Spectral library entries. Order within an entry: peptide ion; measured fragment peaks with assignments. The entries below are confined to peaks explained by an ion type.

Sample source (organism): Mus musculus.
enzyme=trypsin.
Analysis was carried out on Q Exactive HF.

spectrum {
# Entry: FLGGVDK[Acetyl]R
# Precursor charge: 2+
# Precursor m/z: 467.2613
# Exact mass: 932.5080
|M/Z|RelativeIntensity|ion|
|---|---|---|
|72.081|12|Imm-V|
|86.097|46|Imm-L/I|
|120.081|100|Imm-F|
|126.091|12|Imm-K(ac)-NH3|
|143.118|3|Imm-K(ac)|
|175.119|6|y1|
|228.135|2|LGG internal|
|233.165|52|a2|
|261.160|6|b2|
|290.187|5|a3|
|318.179|2|b3|
|345.225|37|y2|
|460.252|7|y3|
|616.339|7|y5|
|673.363|54|y6|
|786.451|3|y7|
}
Match confidence: 0.99